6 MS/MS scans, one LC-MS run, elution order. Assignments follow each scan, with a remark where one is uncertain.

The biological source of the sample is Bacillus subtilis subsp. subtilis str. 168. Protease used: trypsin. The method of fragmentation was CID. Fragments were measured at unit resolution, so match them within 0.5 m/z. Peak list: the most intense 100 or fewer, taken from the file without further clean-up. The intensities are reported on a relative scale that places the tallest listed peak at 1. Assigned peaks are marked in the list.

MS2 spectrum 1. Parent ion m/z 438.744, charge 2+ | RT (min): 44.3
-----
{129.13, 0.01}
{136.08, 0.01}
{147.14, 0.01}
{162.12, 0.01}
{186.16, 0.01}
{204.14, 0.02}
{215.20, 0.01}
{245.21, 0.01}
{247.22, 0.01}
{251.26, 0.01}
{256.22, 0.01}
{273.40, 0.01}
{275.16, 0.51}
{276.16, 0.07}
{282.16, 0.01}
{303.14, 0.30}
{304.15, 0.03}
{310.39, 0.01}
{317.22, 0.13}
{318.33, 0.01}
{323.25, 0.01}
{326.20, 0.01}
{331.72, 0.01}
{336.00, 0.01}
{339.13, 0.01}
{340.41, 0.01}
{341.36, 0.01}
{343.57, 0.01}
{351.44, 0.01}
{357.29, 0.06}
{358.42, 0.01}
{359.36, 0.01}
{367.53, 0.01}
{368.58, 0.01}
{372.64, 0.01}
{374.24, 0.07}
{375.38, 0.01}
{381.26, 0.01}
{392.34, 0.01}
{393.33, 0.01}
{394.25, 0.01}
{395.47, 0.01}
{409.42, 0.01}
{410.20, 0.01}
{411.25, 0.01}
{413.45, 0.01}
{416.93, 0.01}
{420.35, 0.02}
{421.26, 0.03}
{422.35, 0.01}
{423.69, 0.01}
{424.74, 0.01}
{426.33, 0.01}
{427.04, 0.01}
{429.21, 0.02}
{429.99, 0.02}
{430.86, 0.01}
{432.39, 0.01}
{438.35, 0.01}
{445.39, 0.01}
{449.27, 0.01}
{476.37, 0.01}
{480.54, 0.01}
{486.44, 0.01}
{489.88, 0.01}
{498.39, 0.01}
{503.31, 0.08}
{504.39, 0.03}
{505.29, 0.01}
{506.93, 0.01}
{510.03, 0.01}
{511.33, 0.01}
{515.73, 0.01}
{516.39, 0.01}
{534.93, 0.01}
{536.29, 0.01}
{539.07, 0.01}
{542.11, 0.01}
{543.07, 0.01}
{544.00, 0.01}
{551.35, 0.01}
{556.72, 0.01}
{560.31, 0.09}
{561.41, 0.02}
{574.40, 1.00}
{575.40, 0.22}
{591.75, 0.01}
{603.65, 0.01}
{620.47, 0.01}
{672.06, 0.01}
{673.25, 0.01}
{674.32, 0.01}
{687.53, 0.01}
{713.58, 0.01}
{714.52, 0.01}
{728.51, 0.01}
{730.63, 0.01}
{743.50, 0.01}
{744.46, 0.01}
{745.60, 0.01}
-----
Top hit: unassigned
Measured neutral mass: 875.473 Da

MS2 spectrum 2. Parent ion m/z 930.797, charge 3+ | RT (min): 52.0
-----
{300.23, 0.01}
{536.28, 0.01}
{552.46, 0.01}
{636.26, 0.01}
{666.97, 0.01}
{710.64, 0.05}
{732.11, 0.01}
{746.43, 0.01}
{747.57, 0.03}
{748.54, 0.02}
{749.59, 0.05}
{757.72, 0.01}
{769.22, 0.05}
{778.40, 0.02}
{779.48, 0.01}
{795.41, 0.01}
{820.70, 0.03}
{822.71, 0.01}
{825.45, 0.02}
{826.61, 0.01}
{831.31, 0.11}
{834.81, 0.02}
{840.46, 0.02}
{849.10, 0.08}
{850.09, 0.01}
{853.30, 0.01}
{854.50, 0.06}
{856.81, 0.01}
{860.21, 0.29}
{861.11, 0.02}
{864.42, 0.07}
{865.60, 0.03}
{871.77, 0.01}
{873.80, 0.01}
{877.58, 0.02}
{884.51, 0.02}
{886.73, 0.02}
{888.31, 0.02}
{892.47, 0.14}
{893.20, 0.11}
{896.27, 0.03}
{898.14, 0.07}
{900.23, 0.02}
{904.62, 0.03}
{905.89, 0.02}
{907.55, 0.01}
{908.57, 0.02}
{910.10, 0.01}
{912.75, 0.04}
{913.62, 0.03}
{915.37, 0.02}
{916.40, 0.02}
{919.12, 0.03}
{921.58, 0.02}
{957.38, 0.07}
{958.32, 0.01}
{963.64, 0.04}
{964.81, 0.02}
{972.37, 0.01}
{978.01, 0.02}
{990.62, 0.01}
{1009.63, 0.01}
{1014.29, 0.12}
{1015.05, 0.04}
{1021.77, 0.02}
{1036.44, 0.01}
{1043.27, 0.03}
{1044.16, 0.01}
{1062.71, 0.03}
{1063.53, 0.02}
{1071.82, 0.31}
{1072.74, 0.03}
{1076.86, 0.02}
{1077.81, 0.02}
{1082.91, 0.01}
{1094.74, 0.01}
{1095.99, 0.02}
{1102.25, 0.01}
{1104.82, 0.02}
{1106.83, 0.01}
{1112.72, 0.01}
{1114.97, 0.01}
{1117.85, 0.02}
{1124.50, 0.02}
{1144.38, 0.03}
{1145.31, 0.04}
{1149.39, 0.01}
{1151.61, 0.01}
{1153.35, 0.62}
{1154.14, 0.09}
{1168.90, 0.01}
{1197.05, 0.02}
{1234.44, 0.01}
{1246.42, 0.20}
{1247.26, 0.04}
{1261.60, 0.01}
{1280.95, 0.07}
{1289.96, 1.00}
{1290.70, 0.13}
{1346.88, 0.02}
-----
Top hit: unknown
Measured neutral mass: 2789.369 Da

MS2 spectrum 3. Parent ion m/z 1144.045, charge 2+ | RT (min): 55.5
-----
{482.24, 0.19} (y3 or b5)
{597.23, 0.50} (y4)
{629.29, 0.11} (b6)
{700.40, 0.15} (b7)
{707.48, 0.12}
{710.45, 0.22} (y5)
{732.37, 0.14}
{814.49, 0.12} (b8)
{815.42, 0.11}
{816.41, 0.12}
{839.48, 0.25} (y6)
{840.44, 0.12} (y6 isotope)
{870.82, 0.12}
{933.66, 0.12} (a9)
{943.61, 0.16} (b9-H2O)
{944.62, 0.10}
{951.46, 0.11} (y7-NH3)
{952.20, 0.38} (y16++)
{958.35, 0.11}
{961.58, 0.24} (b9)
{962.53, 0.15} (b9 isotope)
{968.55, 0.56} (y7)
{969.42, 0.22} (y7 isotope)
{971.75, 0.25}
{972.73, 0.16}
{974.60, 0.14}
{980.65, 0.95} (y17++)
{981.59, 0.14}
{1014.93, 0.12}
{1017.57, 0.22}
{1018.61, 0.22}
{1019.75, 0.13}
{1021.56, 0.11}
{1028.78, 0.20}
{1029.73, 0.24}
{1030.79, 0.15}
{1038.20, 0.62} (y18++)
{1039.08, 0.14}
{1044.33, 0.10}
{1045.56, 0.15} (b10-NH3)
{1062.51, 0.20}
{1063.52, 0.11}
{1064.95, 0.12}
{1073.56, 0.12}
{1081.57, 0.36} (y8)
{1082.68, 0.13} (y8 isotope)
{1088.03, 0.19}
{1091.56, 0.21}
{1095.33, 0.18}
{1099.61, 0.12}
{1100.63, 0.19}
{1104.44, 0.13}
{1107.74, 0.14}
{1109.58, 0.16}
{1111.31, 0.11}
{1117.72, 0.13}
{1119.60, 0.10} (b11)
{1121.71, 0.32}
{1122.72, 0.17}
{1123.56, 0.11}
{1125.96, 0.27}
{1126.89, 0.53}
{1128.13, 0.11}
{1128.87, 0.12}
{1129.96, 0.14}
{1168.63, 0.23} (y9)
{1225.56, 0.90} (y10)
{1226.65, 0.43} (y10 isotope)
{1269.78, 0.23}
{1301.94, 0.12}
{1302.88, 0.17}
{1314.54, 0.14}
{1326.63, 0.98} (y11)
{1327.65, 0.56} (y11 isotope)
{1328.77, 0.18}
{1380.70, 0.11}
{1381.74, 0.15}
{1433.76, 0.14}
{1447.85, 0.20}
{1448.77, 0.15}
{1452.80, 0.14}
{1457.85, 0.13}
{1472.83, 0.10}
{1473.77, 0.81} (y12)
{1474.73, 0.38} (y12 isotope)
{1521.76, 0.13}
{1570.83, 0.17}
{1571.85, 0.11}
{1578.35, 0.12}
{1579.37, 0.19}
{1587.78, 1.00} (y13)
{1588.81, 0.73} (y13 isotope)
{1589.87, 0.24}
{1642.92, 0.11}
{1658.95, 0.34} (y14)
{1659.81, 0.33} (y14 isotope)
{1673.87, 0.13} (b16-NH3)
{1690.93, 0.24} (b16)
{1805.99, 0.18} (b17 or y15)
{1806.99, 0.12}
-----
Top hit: VIDGPFANFTGSIEEIDYD[+57.0215]K, uncertain / VIDGPFANFTGSIEEID[+57.0215]YDK, outside chance
Measured neutral mass: 2286.075 Da

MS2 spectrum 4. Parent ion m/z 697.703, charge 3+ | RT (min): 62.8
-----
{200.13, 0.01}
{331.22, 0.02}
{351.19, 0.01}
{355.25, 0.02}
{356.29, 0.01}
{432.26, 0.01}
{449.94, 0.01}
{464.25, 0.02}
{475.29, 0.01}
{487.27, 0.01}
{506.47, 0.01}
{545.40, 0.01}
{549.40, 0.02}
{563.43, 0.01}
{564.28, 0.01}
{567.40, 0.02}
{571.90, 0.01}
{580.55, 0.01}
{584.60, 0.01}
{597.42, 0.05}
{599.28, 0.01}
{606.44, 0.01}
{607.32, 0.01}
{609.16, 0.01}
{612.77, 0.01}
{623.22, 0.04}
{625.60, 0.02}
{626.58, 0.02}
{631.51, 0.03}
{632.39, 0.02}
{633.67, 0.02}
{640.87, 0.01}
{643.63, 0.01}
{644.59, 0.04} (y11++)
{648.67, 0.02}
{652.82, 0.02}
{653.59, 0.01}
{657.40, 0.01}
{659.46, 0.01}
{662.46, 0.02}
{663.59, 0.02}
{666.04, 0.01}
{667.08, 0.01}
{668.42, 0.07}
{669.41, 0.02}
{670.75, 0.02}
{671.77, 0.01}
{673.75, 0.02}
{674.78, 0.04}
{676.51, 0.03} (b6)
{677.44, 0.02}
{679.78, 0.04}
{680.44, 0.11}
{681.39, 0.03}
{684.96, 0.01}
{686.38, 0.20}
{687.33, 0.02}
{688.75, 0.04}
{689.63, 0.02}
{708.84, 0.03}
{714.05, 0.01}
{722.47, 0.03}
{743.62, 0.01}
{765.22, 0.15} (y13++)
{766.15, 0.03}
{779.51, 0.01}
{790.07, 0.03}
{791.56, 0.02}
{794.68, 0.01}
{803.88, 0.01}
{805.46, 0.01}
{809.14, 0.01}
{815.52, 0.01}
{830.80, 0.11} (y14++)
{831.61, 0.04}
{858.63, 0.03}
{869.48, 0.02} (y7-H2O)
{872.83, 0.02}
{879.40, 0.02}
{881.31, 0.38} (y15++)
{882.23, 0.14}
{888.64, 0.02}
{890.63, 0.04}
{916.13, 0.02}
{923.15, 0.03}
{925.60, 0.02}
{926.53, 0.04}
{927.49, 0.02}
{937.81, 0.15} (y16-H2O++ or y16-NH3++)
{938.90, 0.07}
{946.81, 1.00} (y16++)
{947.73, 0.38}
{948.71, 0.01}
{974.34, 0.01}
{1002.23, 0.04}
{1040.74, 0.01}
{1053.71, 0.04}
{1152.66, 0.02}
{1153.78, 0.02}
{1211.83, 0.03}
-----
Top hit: AQMTMIQAITDALRTE[+57.0215]LK, uncertain / AQMTMIQAITD[+57.0215]ALRTELK, outside chance
Measured neutral mass: 2090.087 Da

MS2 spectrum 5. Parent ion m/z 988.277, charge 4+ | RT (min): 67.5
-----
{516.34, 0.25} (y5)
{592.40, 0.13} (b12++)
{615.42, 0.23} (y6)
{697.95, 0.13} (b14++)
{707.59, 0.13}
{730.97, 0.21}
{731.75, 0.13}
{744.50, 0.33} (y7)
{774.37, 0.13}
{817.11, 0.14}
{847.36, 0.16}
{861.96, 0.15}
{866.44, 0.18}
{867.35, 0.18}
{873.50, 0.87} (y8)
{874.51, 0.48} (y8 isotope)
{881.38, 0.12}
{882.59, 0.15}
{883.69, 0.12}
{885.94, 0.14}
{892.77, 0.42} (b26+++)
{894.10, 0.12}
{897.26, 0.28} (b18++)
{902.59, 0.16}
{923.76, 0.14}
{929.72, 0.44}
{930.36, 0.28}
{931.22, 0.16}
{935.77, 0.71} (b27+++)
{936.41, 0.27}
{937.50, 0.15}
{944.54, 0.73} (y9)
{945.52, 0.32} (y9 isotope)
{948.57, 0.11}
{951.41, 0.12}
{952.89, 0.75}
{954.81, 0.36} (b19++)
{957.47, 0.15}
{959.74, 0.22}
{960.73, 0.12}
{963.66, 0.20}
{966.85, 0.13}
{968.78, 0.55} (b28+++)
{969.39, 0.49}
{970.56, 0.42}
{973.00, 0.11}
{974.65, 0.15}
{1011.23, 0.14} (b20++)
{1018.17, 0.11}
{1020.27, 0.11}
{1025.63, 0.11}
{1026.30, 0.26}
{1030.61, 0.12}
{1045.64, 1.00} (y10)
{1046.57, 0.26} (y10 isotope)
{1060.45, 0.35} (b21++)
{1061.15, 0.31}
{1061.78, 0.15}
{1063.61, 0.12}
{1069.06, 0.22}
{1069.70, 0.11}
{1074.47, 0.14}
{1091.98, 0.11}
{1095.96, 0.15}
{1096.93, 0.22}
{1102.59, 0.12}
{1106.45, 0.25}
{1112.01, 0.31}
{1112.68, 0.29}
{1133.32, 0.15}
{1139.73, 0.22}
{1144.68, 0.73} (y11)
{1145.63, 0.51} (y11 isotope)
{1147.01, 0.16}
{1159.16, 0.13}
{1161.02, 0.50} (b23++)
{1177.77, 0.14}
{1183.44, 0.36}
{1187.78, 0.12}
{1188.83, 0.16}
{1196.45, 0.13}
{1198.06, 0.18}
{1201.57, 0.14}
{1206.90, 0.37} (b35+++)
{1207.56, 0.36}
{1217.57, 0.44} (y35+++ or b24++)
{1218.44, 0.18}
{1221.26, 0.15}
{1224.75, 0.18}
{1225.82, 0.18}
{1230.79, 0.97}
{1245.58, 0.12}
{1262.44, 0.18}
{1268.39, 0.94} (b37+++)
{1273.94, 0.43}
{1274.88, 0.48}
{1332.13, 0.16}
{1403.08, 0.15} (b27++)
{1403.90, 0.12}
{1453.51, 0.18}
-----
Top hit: GKLN[+0.9840]GGAMRVPTPNVSLVDLVAELNQEVTAEEVNAALK via the M+2 peak, favoured / GKLNGGAMRVPTPN[+0.9840]VSLVDLVAELNQEVTAEEVNAALK via the M+2 peak, outside chance
Source protein: Glyceraldehyde-3-phosphate dehydrogenase 1 (gapA, P09124); Protein's organism: Bacillus subtilis; Measured neutral mass: 3949.079 Da (M+2 peak)

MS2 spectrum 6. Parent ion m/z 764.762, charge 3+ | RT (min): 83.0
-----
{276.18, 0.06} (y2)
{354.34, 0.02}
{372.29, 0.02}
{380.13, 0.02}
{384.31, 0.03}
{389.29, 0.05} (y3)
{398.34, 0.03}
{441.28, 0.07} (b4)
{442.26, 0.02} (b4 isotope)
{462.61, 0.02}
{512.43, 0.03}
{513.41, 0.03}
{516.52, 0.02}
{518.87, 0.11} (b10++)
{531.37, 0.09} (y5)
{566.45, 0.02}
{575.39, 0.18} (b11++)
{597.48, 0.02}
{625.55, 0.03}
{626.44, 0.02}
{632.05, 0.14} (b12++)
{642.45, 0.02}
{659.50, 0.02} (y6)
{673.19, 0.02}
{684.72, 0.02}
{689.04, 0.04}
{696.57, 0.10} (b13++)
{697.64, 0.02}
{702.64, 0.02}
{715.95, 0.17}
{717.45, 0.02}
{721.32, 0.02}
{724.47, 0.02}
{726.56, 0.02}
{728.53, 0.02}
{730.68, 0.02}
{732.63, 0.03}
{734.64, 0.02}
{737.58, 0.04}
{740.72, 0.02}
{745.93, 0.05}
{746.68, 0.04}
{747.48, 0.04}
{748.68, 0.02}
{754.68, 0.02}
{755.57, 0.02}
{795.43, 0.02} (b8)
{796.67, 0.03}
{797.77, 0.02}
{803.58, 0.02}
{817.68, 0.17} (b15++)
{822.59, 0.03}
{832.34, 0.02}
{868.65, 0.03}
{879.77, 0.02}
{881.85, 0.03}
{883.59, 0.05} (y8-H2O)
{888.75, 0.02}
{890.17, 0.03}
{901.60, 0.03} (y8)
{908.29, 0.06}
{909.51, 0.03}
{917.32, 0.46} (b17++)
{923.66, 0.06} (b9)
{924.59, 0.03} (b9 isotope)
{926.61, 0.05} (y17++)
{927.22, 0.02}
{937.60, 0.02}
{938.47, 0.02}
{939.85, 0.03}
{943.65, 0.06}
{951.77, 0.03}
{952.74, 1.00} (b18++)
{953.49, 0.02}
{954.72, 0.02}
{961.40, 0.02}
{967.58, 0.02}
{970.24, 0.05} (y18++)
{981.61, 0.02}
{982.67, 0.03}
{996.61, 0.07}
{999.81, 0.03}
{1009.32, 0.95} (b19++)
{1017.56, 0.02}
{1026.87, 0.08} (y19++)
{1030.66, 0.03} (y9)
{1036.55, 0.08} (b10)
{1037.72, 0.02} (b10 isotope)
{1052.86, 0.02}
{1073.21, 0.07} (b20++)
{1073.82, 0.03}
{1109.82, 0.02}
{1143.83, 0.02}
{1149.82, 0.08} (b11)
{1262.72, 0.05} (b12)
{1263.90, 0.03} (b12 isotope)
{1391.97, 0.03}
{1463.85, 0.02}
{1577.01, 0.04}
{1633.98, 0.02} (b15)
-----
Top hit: [+26.0157]-ITLSPEGAQLLLEEIQAALKE, probable
Modifications: an acetaldehyde adduct on the N-terminus; Source protein: Putative transition state regulator Abh (abh, P39758); Protein's organism: Bacillus subtilis; Measured neutral mass: 2291.264 Da; Residues the ladder does not order: I1-T2, P5-A8, E14-I15